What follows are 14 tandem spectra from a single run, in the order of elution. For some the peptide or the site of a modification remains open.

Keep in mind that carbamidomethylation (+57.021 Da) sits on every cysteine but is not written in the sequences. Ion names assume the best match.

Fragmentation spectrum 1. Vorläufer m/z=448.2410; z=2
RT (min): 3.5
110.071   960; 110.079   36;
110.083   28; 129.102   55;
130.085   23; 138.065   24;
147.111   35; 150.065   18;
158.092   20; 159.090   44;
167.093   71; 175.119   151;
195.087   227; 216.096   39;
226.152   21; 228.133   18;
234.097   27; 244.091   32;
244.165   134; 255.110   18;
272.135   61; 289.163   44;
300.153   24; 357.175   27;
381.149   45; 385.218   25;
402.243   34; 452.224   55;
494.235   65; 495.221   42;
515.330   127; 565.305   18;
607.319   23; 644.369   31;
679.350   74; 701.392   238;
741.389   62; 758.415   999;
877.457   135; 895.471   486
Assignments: 758.415 y7, 110.071 H immonium, 895.471 parent, 701.392 y6, 195.087 b2, 175.119 y1, 515.330 y4, 167.093 a2, 494.235 b5, 741.389 y7-NH3, 272.135 y2-NH3, 381.149 b4, 289.163 y2, 402.243 y3, 244.091 int GGE, 644.369 y5, 234.097 b3-H2O, 357.175 int GGEL, 385.218 y3-NH3, 300.153 int GEL, 607.319 b6, 158.092 y1-NH3, 228.133 int LN
Best candidate: HGGELLNR (99%)
Explained intensity: 83%

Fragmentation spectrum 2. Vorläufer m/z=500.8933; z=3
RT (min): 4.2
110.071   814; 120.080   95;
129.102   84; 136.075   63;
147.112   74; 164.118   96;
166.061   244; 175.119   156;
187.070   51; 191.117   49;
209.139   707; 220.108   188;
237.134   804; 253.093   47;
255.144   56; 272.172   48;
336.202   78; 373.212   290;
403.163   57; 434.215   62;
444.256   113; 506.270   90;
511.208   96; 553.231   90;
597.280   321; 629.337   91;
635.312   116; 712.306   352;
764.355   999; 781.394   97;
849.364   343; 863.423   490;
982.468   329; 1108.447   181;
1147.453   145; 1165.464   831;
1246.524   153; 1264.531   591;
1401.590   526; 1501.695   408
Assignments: 1165.464 y10, 110.071 H immonium, 237.134 b2, 209.139 a2, 1264.531 y11, 1401.590 y12, 712.306 y5, 849.364 y6, 597.280 y4, 1108.447 y9, 175.119 y1, 1246.524 y11-H2O, 1147.453 y10-H2O, 511.208 y8++, 336.202 b3, 136.075 Y immonium, 434.215 y3, 253.093 int DH
Best candidate: VHVGSGDHDYCVR (99%)
Explained intensity: 60%

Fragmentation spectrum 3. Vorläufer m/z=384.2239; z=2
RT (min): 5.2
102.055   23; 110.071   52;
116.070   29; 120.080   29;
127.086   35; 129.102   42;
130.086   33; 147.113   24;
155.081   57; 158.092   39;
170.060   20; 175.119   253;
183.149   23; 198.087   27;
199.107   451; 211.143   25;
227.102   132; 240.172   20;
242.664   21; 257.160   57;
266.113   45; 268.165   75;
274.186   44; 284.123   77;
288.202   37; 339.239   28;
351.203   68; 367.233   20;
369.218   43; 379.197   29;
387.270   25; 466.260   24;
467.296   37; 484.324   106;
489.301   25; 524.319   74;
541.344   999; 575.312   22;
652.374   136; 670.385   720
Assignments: 541.344 y5, 670.385 y6, 199.107 a2, 175.119 y1, 652.374 y6-H2O, 227.102 b2, 484.324 y4, 284.123 b3, 268.165 int GPL, 524.319 y5-NH3, 257.160 y2-NH3, 155.081 int GP, 266.113 b3-H2O, 274.186 y2, 158.092 y1-NH3, 467.296 y4-NH3, 127.086 int GP-CO, 387.270 y3, 211.143 int PL, 102.055 E immonium, 183.149 int PL-CO, 575.312 b6-H2O, 242.664 y4++, 367.233 int GPLV
Best candidate: PEGPLVR (99%)
Explained intensity: 87%

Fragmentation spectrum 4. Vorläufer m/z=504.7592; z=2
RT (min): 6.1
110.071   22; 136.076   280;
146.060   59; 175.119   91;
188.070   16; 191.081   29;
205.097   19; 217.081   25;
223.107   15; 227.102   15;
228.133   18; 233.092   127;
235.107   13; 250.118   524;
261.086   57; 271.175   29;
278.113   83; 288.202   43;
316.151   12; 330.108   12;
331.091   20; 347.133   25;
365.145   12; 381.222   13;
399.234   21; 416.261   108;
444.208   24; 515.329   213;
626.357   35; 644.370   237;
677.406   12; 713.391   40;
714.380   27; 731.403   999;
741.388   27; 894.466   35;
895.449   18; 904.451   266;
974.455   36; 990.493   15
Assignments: 731.403 y6, 250.118 a2, 136.076 Y immonium, 644.370 y5, 515.329 y4, 416.261 y3, 175.119 y1, 278.113 b2, 261.086 b2-NH3, 288.202 y2, 713.391 y6-H2O, 894.466 y7, 626.357 y5-H2O, 271.175 y2-NH3, 714.380 y6-NH3, 217.081 int SE, 347.133 b3-H2O, 444.208 int SEVQ, 399.234 y3-NH3, 228.133 int VQ, 365.145 b3, 316.151 int SEV
Best candidate: NYSEVQIR (99%)
Explained intensity: 80%

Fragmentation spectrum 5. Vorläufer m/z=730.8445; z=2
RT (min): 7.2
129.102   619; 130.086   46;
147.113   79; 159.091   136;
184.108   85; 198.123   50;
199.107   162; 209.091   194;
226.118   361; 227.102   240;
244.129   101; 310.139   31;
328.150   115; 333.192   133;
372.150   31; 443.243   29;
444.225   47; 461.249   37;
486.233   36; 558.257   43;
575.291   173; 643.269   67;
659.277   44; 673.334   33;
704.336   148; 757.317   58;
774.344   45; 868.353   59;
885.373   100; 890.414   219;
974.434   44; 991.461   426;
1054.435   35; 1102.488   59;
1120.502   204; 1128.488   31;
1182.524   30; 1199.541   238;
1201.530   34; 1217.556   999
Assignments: 1217.556 y9, 129.102 y1-H2O, 991.461 y7, 226.118 b2-H2O, 227.102 b2-NH3, 1199.541 y9-H2O, 890.414 y6, 1120.502 y8, 575.291 y4, 704.336 y5, 159.091 W immonium, 333.192 y2, 328.150 int PET, 244.129 b2, 147.113 y1, 643.269 int PETWE, 1102.488 y8-H2O, 757.317 int PETWEN, 444.225 y3-NH3, 130.086 y1-NH3, 974.434 y7-NH3, 461.249 y3, 673.334 y10++, 372.150 int ENQ, 1128.488 b9, 310.139 int PET-H2O, 443.243 y3-H2O
Best candidate: DKPETWENQWK (99%)
Explained intensity: 84%

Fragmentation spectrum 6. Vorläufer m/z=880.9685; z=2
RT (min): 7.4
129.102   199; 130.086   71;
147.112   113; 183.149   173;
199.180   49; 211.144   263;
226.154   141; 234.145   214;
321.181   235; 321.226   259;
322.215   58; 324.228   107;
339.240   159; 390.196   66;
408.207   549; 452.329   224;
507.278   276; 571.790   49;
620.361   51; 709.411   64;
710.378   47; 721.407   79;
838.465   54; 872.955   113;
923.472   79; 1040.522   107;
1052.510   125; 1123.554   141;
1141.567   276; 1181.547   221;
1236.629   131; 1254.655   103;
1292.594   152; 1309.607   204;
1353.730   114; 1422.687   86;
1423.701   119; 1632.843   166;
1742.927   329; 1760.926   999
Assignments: 1760.926 parent, 408.207 y4, 507.278 y5, 1141.567 b10, 211.144 int PL, 321.226 b3-H2O, 321.181 y3, 452.329 b4, 1181.547 y11, 234.145 y2, 1309.607 y12, 129.102 y1-H2O, 183.149 int PL-CO, 1632.843 y15, 339.240 b3, 1292.594 y12-NH3, 226.154 b2, 1123.554 b10-H2O, 1236.629 b11-H2O, 1052.510 y10, 1423.701 y13 isotope, 1353.730 b12, 147.112 y1, 1040.522 b9, 324.228 int PLI, 1254.655 b11, 1422.687 y13, 721.407 y7, 923.472 y9, 130.086 y1-NH3, 390.196 y4-H2O, 709.411 b6, 322.215 b3-NH3, 838.465 b7, 620.361 y6
Best candidate: KPLIQEESDTIVSSSK (99%)
Explained intensity: 92%

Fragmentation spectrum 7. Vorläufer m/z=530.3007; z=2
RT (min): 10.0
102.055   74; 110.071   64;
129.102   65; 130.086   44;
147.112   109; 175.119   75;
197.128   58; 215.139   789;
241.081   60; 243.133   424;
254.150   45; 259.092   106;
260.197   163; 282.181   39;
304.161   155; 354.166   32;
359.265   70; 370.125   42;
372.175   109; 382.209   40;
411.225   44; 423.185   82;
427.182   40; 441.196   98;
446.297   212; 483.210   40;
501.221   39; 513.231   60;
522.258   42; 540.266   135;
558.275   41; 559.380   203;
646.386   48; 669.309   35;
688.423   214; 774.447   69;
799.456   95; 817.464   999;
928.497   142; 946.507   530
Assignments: 817.464 y7, 215.139 a2, 946.507 y8, 243.133 b2, 688.423 y6, 446.297 y4, 559.380 y5, 260.197 y2, 928.497 y8-H2O, 372.175 b3, 147.112 y1, 259.092 int EE, 799.456 y7-H2O, 102.055 E immonium, 359.265 y3, 129.102 y1-H2O, 241.081 int EE-H2O, 130.086 y1-NH3, 483.210 b4-H2O, 501.221 b4, 354.166 b3-H2O
Best candidate: LEEELSVLK (99%)
Explained intensity: 79%

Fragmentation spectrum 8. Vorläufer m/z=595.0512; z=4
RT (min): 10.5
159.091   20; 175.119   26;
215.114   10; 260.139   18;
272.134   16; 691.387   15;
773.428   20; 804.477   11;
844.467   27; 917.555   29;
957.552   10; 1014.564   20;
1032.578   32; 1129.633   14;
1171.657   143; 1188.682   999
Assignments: 159.091 W immonium, 260.139 a2
Best candidate: TWENIQHVQGPLTWQQFHK (60%)

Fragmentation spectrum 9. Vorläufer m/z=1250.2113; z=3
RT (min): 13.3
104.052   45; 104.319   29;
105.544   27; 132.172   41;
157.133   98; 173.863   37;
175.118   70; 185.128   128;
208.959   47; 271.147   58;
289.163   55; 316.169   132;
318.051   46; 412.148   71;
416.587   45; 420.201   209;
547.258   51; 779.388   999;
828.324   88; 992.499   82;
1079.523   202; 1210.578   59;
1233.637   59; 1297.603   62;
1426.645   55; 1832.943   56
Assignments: 779.388 y6, 420.201 y3, 1079.523 y9, 316.169 b3, 185.128 b2, 157.133 a2, 992.499 y8, 175.118 y1, 1297.603 y11, 1210.578 y10, 1426.645 y12, 289.163 y2, 104.052 M immonium
Best candidate: AIMMASQSLM[Oxidation]CGHQDVMVAGGMESMSNVPYVMNR (30%); else AIMMASQSLMCGHQDVM[Oxidation]VAGGMESMSNVPYVMNR (30%); else AIMMASQSLMCGHQDVMVAGGM[Oxidation]ESMSNVPYVMNR (15%); else AIMM[Oxidation]ASQSLMCGHQDVMVAGGMESMSNVPYVMNR (15%)
Localization is not certain.

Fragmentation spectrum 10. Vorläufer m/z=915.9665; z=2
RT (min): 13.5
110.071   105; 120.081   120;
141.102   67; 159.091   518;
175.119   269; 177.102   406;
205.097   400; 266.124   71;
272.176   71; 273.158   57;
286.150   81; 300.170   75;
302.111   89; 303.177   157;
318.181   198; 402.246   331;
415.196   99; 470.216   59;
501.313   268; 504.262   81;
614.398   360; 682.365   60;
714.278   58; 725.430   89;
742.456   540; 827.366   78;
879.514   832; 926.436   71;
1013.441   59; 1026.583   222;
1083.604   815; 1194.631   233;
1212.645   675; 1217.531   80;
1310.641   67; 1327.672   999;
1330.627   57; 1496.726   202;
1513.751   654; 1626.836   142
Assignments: 1327.672 y11, 879.514 y7, 1083.604 y9, 1212.645 y10, 1513.751 y12, 742.456 y6, 159.091 W immonium, 177.102 a2, 205.097 b2, 614.398 y5, 402.246 y3, 175.119 y1, 501.313 y4, 1194.631 y10-H2O, 1026.583 y8, 1496.726 y12-NH3, 318.181 b3, 303.177 y2, 1626.836 y13, 120.081 F immonium, 110.071 H immonium, 415.196 int LWD, 302.111 int WD, 725.430 y6-NH3, 286.150 y2-NH3, 504.262 b4, 1217.531 b10, 300.170 b3-H2O, 266.124 int HQ, 1310.641 y11-NH3, 470.216 int GFHQ, 1330.627 b11
Best candidate: GFLWDEGFHQLVVQR (99%)
Explained intensity: 95%

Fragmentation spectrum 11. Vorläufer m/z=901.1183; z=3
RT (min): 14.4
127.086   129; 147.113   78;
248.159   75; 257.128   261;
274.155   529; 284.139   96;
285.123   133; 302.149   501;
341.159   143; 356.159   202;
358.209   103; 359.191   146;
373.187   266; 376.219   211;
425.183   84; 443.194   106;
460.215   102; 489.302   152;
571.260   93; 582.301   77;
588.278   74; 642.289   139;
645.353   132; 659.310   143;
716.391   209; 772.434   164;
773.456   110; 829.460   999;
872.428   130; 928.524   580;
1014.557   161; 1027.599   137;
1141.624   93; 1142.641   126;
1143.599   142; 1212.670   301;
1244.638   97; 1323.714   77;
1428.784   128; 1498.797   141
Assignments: 716.391 y7, 1014.557 y10, 1143.599 y11, 645.353 y6, 872.428 y16++, 1244.638 y12, 147.113 y1
Best candidate: ETEEIKDLEEQLTEGQIAANEALK (90%)
Explained intensity: 13%

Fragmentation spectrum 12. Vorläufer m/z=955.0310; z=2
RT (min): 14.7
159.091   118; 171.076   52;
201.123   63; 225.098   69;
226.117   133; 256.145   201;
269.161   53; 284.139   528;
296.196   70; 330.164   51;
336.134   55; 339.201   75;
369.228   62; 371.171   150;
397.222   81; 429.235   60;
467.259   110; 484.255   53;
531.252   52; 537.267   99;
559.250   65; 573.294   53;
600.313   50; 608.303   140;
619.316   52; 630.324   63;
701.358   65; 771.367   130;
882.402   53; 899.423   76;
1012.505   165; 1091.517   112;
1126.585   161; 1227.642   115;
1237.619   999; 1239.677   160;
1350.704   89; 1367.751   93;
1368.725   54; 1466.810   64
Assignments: 1239.677 y10, 1367.751 y11, 1350.704 y11-NH3, 296.196 b3-H2O, 1466.810 y12, 201.123 b2, 269.161 y2, 600.313 y5
Best candidate: ISLEVQLEQLRPFSHL (90%)
Explained intensity: 13%

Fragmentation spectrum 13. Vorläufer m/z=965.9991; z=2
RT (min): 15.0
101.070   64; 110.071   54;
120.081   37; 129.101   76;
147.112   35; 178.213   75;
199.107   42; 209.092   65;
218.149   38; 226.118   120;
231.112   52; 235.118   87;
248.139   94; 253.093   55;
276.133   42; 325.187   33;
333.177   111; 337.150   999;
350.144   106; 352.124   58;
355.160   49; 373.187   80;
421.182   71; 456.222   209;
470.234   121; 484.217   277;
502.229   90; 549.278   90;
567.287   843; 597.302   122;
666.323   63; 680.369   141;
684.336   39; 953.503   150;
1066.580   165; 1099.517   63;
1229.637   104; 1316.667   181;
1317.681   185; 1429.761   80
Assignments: 337.150 b3-H2O, 567.287 y5, 484.217 b4-H2O, 1317.681 y12 isotope, 1316.667 y12, 1066.580 y10, 953.503 y9, 680.369 y6, 597.302 b5-H2O, 470.234 y4, 226.118 int PQ, 333.177 y3, 350.144 int PHD, 1229.637 y11, 248.139 int QF-CO, 502.229 b4, 549.278 y5-H2O, 235.118 int PH, 373.187 int PQF, 1429.761 y13, 129.101 y1-H2O, 421.182 int PHDA, 209.092 b2-H2O, 101.070 Q immonium, 253.093 int HD, 110.071 H immonium, 355.160 b3, 276.133 int QF, 199.107 a2, 684.336 b6-H2O, 218.149 y2, 120.081 F immonium, 147.112 y1
Best candidate: EPQFISYLSSVLPHDAK (99%)
Explained intensity: 90%

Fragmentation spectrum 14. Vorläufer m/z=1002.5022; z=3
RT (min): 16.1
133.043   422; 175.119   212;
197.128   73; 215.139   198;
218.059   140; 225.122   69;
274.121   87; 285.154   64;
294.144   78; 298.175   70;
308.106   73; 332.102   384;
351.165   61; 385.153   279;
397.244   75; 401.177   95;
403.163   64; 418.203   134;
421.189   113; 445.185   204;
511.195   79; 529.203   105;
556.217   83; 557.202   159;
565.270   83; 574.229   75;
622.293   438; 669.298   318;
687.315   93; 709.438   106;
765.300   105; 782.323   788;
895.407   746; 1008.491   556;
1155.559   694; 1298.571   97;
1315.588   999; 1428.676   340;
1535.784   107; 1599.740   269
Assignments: 1008.491 y9-H2O, 133.043 C(cam) immonium, 1535.784 y14
Best candidate: LAECMPLPSLVVCPPTLTGHWVDEVGK (60%)

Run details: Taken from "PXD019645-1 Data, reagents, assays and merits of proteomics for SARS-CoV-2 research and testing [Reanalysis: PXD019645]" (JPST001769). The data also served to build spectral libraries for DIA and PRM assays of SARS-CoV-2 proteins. Enzymatic digestion was performed using trypsin. The mass spectrometer used for acquisition was Orbitrap Fusion Lumos.